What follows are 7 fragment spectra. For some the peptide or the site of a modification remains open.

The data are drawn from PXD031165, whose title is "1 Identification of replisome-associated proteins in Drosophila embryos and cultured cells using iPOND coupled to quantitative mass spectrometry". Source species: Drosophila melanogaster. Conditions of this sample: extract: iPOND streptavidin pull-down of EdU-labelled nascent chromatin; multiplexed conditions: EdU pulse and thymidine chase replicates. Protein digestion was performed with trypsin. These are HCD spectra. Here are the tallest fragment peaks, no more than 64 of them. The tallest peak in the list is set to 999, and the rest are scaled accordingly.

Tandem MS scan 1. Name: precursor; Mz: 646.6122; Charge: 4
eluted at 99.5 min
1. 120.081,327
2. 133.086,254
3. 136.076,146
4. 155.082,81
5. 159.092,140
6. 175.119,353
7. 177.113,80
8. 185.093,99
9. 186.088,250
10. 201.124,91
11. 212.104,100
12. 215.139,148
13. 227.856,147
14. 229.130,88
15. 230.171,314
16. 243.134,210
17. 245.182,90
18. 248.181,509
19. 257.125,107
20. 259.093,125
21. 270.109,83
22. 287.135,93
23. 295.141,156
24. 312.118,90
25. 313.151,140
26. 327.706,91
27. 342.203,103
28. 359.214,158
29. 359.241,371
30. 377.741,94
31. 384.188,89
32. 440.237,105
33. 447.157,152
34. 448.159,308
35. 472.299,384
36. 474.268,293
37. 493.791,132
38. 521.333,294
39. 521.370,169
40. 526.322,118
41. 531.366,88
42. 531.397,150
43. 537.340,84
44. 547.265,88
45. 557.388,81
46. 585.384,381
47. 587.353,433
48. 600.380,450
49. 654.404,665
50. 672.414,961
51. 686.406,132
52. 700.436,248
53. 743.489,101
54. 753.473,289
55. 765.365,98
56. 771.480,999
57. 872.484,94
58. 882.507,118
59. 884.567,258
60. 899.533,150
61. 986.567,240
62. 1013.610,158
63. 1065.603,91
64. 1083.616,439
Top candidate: [TMT6plex]-ELISVLEEAGQTPSQALLDLAR via the M+1 peak
Match confidence: very high
Modifications: a TMT 6/10/11-plex tag on the N-terminus
Share of listed intensity explained: 67%
Bond coverage: 15 of 21
Residues whose order the peaks leave open: E8-T12, Q15-A16, L20-A21
What each peak is:
1. 120.081,327 "?"
2. 133.086,254 "?"
3. 136.076,146 "?"
4. 155.082,81 "?"
5. 159.092,140 "?"
6. 175.119,353 "y1"
7. 177.113,80 "?"
8. 185.093,99 "int. PS"
9. 186.088,250 "int. GQ"
10. 201.124,91 "int. IS"
11. 212.104,100 "?"
12. 215.139,148 "int. LE-CO"
13. 227.856,147 "?"
14. 229.130,88 "y2-NH3"
15. 230.171,314 "intact tag"
16. 243.134,210 "int. LE"
17. 245.182,90 "?"
18. 248.181,509 "?"
19. 257.125,107 "int. AGQ"
20. 259.093,125 "int. EE"
21. 270.109,83 "?"
22. 287.135,93 "int. GQT"
23. 295.141,156 "int. PSQ-H2O"
24. 312.118,90 "?"
25. 313.151,140 "int. PSQ"
26. 327.706,91 "?"
27. 342.203,103 "int. VLE"
28. 359.214,158 "b1"
29. 359.241,371 "y3"
30. 377.741,94 "?"
31. 384.188,89 "int. GQTP"
32. 440.237,105 "?"
33. 447.157,152 "?"
34. 448.159,308 "?"
35. 472.299,384 "b2"
36. 474.268,293 "y4"
37. 493.791,132 "y9 2+"
38. 521.333,294 "?"
39. 521.370,169 "?"
40. 526.322,118 "?"
41. 531.366,88 "?"
42. 531.397,150 "?"
43. 537.340,84 "?"
44. 547.265,88 "?"
45. 557.388,81 "a3"
46. 585.384,381 "b3"
47. 587.353,433 "y5"
48. 600.380,450 "?"
49. 654.404,665 "b4-H2O"
50. 672.414,961 "b4"
51. 686.406,132 "?"
52. 700.436,248 "y6"
53. 743.489,101 "a5"
54. 753.473,289 "b5-H2O"
55. 765.365,98 "?"
56. 771.480,999 "b5"
57. 872.484,94 "?"
58. 882.507,118 "y8-NH3"
59. 884.567,258 "b6"
60. 899.533,150 "y8"
61. 986.567,240 "y9"
62. 1013.610,158 "b7"
63. 1065.603,91 "y10-H2O"
64. 1083.616,439 "y10"

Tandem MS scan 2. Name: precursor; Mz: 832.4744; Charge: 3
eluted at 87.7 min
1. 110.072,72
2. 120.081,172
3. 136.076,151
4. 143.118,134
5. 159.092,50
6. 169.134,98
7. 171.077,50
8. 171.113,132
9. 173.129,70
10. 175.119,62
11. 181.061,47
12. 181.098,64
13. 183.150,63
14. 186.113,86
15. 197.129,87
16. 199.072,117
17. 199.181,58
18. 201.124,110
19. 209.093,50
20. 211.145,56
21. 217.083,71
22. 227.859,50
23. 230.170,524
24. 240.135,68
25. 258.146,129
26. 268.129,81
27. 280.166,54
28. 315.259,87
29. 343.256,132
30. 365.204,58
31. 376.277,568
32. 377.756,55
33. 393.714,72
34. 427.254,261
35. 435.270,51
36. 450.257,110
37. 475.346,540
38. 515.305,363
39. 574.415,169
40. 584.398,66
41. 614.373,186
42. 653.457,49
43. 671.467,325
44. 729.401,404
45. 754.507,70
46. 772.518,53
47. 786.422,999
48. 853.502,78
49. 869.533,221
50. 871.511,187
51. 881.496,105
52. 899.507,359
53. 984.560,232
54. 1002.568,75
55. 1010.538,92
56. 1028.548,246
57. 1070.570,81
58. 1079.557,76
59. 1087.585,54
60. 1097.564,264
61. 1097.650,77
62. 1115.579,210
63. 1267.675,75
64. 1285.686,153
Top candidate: unassigned

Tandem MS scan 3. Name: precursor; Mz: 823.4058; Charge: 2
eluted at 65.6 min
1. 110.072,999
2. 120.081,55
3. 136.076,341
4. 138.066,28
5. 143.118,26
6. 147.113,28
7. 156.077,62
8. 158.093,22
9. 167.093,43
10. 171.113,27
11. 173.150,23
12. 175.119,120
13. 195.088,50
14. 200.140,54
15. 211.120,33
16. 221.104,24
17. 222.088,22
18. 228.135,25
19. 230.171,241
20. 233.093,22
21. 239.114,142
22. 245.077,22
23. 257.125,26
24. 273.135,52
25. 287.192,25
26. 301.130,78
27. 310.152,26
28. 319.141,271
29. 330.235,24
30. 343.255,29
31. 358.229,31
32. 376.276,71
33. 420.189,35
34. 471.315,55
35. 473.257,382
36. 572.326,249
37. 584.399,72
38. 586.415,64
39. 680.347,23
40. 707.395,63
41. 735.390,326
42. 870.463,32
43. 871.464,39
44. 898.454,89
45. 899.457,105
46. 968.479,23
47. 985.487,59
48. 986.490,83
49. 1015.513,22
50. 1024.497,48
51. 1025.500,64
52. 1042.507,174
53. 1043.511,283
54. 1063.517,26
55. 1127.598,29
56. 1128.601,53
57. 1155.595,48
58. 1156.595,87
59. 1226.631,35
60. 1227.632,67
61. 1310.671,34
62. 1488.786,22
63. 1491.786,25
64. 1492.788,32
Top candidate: [TMT6plex]-GADVYYSGIATHY
Match confidence: very high
Modifications: a TMT 6/10/11-plex tag on the N-terminus
Share of listed intensity explained: 67%
Bond coverage: 11 of 12
Residues whose order the peaks leave open: H12-Y13
What each peak is:
1. 110.072,999 "H immonium"
2. 120.081,55 "?"
3. 136.076,341 "Y immonium"
4. 138.066,28 "?"
5. 143.118,26 "int. GI-CO"
6. 147.113,28 "?"
7. 156.077,62 "?"
8. 158.093,22 "?"
9. 167.093,43 "?"
10. 171.113,27 "int. GI"
11. 173.150,23 "?"
12. 175.119,120 "?"
13. 195.088,50 "?"
14. 200.140,54 "?"
15. 211.120,33 "int. TH-CO"
16. 221.104,24 "int. TH-H2O"
17. 222.088,22 "?"
18. 228.135,25 "?"
19. 230.171,241 "intact tag"
20. 233.093,22 "?"
21. 239.114,142 "int. TH"
22. 245.077,22 "?"
23. 257.125,26 "?"
24. 273.135,52 "?"
25. 287.192,25 "b1"
26. 301.130,78 "y2-H2O"
27. 310.152,26 "int. ATH"
28. 319.141,271 "y2"
29. 330.235,24 "a2"
30. 343.255,29 "?"
31. 358.229,31 "b2"
32. 376.276,71 "?"
33. 420.189,35 "y3"
34. 471.315,55 "?"
35. 473.257,382 "b3"
36. 572.326,249 "b4"
37. 584.399,72 "?"
38. 586.415,64 "?"
39. 680.347,23 "?"
40. 707.395,63 "a5"
41. 735.390,326 "b5"
42. 870.463,32 "a6"
43. 871.464,39 "?"
44. 898.454,89 "b6"
45. 899.457,105 "?"
46. 968.479,23 "?"
47. 985.487,59 "b7"
48. 986.490,83 "?"
49. 1015.513,22 "?"
50. 1024.497,48 "b8-H2O"
51. 1025.500,64 "?"
52. 1042.507,174 "b8"
53. 1043.511,283 "?"
54. 1063.517,26 "?"
55. 1127.598,29 "a9"
56. 1128.601,53 "?"
57. 1155.595,48 "b9"
58. 1156.595,87 "?"
59. 1226.631,35 "b10"
60. 1227.632,67 "?"
61. 1310.671,34 "?"
62. 1488.786,22 "?"
63. 1491.786,25 "?"
64. 1492.788,32 "?"

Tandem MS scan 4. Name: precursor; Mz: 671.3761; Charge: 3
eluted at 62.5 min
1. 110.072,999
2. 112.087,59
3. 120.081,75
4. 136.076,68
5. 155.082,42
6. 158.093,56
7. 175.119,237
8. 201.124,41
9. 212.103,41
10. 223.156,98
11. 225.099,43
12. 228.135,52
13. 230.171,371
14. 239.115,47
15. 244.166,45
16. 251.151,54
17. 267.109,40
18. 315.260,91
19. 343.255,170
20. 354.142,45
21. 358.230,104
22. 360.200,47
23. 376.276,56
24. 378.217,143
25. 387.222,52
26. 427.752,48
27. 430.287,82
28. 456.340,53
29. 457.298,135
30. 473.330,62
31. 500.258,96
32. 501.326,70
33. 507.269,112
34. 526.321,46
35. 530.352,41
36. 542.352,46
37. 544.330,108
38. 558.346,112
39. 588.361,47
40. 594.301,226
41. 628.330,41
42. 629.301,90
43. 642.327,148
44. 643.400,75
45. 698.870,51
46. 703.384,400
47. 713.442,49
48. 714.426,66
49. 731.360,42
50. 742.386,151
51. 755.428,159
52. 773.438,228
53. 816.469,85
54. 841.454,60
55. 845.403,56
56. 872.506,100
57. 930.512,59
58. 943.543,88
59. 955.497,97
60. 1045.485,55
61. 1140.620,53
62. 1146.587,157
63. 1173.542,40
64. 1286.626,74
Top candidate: [TMT6plex]-QVSQTVALNVIETHSR via the M+1 peak
Match confidence: very high
Modifications: a TMT 6/10/11-plex tag on the N-terminus
Share of listed intensity explained: 50%
Bond coverage: 12 of 15
Residues whose order the peaks leave open: Q4-T5, T13-S15
What each peak is:
1. 110.072,999 "H immonium"
2. 112.087,59 "R-NH3 immonium"
3. 120.081,75 "?"
4. 136.076,68 "?"
5. 155.082,42 "?"
6. 158.093,56 "y1-NH3"
7. 175.119,237 "y1"
8. 201.124,41 "int. TV"
9. 212.103,41 "?"
10. 223.156,98 "?"
11. 225.099,43 "int. HS"
12. 228.135,52 "int. LN"
13. 230.171,371 "intact tag"
14. 239.115,47 "int. TH"
15. 244.166,45 "?"
16. 251.151,54 "?"
17. 267.109,40 "?"
18. 315.260,91 "?"
19. 343.255,170 "?"
20. 354.142,45 "?"
21. 358.230,104 "b1"
22. 360.200,47 "?"
23. 376.276,56 "?"
24. 378.217,143 "?"
25. 387.222,52 "?"
26. 427.752,48 "?"
27. 430.287,82 "?"
28. 456.340,53 "?"
29. 457.298,135 "b2"
30. 473.330,62 "?"
31. 500.258,96 "y4"
32. 501.326,70 "?"
33. 507.269,112 "?"
34. 526.321,46 "b3-H2O"
35. 530.352,41 "?"
36. 542.352,46 "?"
37. 544.330,108 "b3"
38. 558.346,112 "?"
39. 588.361,47 "?"
40. 594.301,226 "?"
41. 628.330,41 "?"
42. 629.301,90 "y5"
43. 642.327,148 "?"
44. 643.400,75 "?"
45. 698.870,51 "?"
46. 703.384,400 "?"
47. 713.442,49 "?"
48. 714.426,66 "?"
49. 731.360,42 "?"
50. 742.386,151 "y6"
51. 755.428,159 "b5-H2O"
52. 773.438,228 "b5"
53. 816.469,85 "?"
54. 841.454,60 "y7"
55. 845.403,56 "?"
56. 872.506,100 "b6"
57. 930.512,59 "?"
58. 943.543,88 "b7"
59. 955.497,97 "y8"
60. 1045.485,55 "?"
61. 1140.620,53 "?"
62. 1146.587,157 "?"
63. 1173.542,40 "?"
64. 1286.626,74 "?"

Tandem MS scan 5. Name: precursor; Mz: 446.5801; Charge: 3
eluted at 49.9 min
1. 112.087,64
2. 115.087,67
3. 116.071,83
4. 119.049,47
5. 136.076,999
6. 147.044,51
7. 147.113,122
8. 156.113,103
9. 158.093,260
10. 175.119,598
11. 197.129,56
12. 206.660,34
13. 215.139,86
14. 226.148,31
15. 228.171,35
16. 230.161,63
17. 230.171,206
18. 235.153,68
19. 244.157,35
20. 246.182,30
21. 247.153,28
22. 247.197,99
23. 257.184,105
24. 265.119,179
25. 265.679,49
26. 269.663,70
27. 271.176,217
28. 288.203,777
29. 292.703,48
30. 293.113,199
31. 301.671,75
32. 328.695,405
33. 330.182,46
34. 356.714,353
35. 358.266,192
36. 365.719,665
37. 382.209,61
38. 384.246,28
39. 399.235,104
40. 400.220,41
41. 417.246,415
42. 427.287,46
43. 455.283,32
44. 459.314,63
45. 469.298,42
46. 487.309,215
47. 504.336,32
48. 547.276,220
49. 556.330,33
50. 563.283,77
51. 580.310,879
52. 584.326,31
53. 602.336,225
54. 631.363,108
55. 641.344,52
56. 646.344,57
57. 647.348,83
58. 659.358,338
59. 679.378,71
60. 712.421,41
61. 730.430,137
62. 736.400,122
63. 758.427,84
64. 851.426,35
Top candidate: [TMT6plex]-KEDGVYELR
Match confidence: high
Other contenders: K[TMT6plex]EDGVYELR [very low]
Modifications: a TMT 6/10/11-plex tag on the N-terminus
Share of listed intensity explained: 68%
Bond coverage: 8 of 8
Residues whose order the peaks leave open: none
What each peak is, assuming the first:
1. 112.087,64 "R-NH3 immonium"
2. 115.087,67 "?"
3. 116.071,83 "?"
4. 119.049,47 "?"
5. 136.076,999 "Y immonium"
6. 147.044,51 "?"
7. 147.113,122 "?"
8. 156.113,103 "?"
9. 158.093,260 "y1-NH3"
10. 175.119,598 "y1"
11. 197.129,56 "?"
12. 206.660,34 "?"
13. 215.139,86 "?"
14. 226.148,31 "?"
15. 228.171,35 "?"
16. 230.161,63 "?"
17. 230.171,206 "intact tag"
18. 235.153,68 "b2-H2O 2+"
19. 244.157,35 "b2 2+"
20. 246.182,30 "?"
21. 247.153,28 "?"
22. 247.197,99 "?"
23. 257.184,105 "?"
24. 265.119,179 "int. YE-CO"
25. 265.679,49 "?"
26. 269.663,70 "?"
27. 271.176,217 "y2-NH3"
28. 288.203,777 "y2"
29. 292.703,48 "?"
30. 293.113,199 "int. YE"
31. 301.671,75 "b3 2+"
32. 328.695,405 "?"
33. 330.182,46 "b4 2+"
34. 356.714,353 "?"
35. 358.266,192 "b1"
36. 365.719,665 "?"
37. 382.209,61 "?"
38. 384.246,28 "?"
39. 399.235,104 "y3-H2O"
40. 400.220,41 "y3-NH3"
41. 417.246,415 "y3"
42. 427.287,46 "?"
43. 455.283,32 "?"
44. 459.314,63 "a2"
45. 469.298,42 "b2-H2O"
46. 487.309,215 "b2"
47. 504.336,32 "?"
48. 547.276,220 "?"
49. 556.330,33 "?"
50. 563.283,77 "y4-NH3"
51. 580.310,879 "y4"
52. 584.326,31 "b3-H2O"
53. 602.336,225 "b3"
54. 631.363,108 "a4"
55. 641.344,52 "b4-H2O"
56. 646.344,57 "?"
57. 647.348,83 "?"
58. 659.358,338 "b4"
59. 679.378,71 "y5"
60. 712.421,41 "?"
61. 730.430,137 "a5"
62. 736.400,122 "y6"
63. 758.427,84 "b5"
64. 851.426,35 "y7"

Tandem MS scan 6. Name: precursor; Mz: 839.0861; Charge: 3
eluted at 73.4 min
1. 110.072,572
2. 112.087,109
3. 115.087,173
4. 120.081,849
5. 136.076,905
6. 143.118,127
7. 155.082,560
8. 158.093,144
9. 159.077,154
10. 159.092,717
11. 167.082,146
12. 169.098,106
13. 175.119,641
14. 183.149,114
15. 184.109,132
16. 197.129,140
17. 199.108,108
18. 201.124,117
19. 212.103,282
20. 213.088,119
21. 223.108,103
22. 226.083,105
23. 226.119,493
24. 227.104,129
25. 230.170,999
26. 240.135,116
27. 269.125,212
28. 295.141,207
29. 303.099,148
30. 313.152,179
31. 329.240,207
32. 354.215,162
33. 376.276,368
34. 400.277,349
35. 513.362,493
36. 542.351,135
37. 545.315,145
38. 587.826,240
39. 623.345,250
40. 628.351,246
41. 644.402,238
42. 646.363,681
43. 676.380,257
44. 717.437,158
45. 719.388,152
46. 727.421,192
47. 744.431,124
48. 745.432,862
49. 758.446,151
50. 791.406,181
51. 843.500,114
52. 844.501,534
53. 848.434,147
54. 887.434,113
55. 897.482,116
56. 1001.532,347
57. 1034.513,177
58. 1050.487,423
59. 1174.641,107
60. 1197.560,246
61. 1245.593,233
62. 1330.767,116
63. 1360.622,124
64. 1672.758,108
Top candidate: [TMT6plex]-VALMNQDPGNPNWETAQMIR via the M+1 peak
Match confidence: very high
Modifications: a TMT 6/10/11-plex tag on the N-terminus
Share of listed intensity explained: 29%
Bond coverage: 10 of 19
Residues whose order the peaks leave open: Q6-D7, P8-N12, T15-I19
What each peak is:
1. 110.072,572 "?"
2. 112.087,109 "R-NH3 immonium"
3. 115.087,173 "?"
4. 120.081,849 "?"
5. 136.076,905 "?"
6. 143.118,127 "?"
7. 155.082,560 "?"
8. 158.093,144 "y1-NH3"
9. 159.077,154 "?"
10. 159.092,717 "W immonium"
11. 167.082,146 "?"
12. 169.098,106 "?"
13. 175.119,641 "y1"
14. 183.149,114 "?"
15. 184.109,132 "?"
16. 197.129,140 "?"
17. 199.108,108 "?"
18. 201.124,117 "?"
19. 212.103,282 "?"
20. 213.088,119 "?"
21. 223.108,103 "?"
22. 226.083,105 "?"
23. 226.119,493 "?"
24. 227.104,129 "?"
25. 230.170,999 "intact tag"
26. 240.135,116 "?"
27. 269.125,212 "int. PGN"
28. 295.141,207 "?"
29. 303.099,148 "?"
30. 313.152,179 "?"
31. 329.240,207 "b1"
32. 354.215,162 "?"
33. 376.276,368 "?"
34. 400.277,349 "b2"
35. 513.362,493 "b3"
36. 542.351,135 "?"
37. 545.315,145 "?"
38. 587.826,240 "?"
39. 623.345,250 "?"
40. 628.351,246 "?"
41. 644.402,238 "b4"
42. 646.363,681 "?"
43. 676.380,257 "?"
44. 717.437,158 "?"
45. 719.388,152 "y6"
46. 727.421,192 "?"
47. 744.431,124 "?"
48. 745.432,862 "?"
49. 758.446,151 "b5"
50. 791.406,181 "?"
51. 843.500,114 "?"
52. 844.501,534 "?"
53. 848.434,147 "y7"
54. 887.434,113 "?"
55. 897.482,116 "?"
56. 1001.532,347 "b7"
57. 1034.513,177 "y8"
58. 1050.487,423 "?"
59. 1174.641,107 "?"
60. 1197.560,246 "?"
61. 1245.593,233 "?"
62. 1330.767,116 "?"
63. 1360.622,124 "?"
64. 1672.758,108 "?"

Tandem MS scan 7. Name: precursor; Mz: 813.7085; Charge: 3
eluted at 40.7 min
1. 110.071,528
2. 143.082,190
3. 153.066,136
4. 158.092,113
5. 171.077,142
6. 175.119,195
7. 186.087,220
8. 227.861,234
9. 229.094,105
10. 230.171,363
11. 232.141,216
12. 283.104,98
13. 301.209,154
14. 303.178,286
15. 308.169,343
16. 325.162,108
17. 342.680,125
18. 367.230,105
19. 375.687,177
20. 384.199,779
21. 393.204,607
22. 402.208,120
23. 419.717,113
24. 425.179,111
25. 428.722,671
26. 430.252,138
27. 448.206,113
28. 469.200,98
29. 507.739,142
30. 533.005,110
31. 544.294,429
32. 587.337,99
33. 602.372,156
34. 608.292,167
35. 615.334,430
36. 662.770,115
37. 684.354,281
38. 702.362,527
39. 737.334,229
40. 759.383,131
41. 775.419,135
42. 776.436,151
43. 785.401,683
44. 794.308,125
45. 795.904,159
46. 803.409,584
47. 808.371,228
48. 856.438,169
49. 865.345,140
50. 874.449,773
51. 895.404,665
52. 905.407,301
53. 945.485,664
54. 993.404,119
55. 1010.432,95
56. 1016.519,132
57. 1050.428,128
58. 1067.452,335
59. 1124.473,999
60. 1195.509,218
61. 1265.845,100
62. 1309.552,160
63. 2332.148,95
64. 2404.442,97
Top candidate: [TMT6plex]-AENASTAAANNAGGDSAED[Dehydrated]HAAGR
Match confidence: high
Modifications: a TMT 6/10/11-plex tag on the N-terminus and dehydration on D19
Share of listed intensity explained: 65%
Bond coverage: 21 of 23
Residues whose order the peaks leave open: D19-A21
What each peak is:
1. 110.071,528 "H immonium"
2. 143.082,190 "int. AA"
3. 153.066,136 "?"
4. 158.092,113 "y1-NH3"
5. 171.077,142 "?"
6. 175.119,195 "y1"
7. 186.087,220 "int. NA"
8. 227.861,234 "?"
9. 229.094,105 "int. NN"
10. 230.171,363 "intact tag"
11. 232.141,216 "y2"
12. 283.104,98 "?"
13. 301.209,154 "b1"
14. 303.178,286 "y3"
15. 308.169,343 "?"
16. 325.162,108 "?"
17. 342.680,125 "?"
18. 367.230,105 "?"
19. 375.687,177 "?"
20. 384.199,779 "?"
21. 393.204,607 "?"
22. 402.208,120 "?"
23. 419.717,113 "?"
24. 425.179,111 "?"
25. 428.722,671 "?"
26. 430.252,138 "b2"
27. 448.206,113 "y9 2+"
28. 469.200,98 "?"
29. 507.739,142 "?"
30. 533.005,110 "?"
31. 544.294,429 "b3"
32. 587.337,99 "a4"
33. 602.372,156 "?"
34. 608.292,167 "y6"
35. 615.334,430 "b4"
36. 662.770,115 "?"
37. 684.354,281 "b5-H2O"
38. 702.362,527 "b5"
39. 737.334,229 "y7"
40. 759.383,131 "?"
41. 775.419,135 "a6"
42. 776.436,151 "?"
43. 785.401,683 "b6-H2O"
44. 794.308,125 "?"
45. 795.904,159 "?"
46. 803.409,584 "b6"
47. 808.371,228 "y8"
48. 856.438,169 "b7-H2O"
49. 865.345,140 "?"
50. 874.449,773 "b7"
51. 895.404,665 "y9"
52. 905.407,301 "?"
53. 945.485,664 "b8"
54. 993.404,119 "y10-NH3"
55. 1010.432,95 "y10"
56. 1016.519,132 "b9"
57. 1050.428,128 "y11-NH3"
58. 1067.452,335 "y11"
59. 1124.473,999 "y12"
60. 1195.509,218 "y13"
61. 1265.845,100 "?"
62. 1309.552,160 "y14"
63. 2332.148,95 "?"
64. 2404.442,97 "?"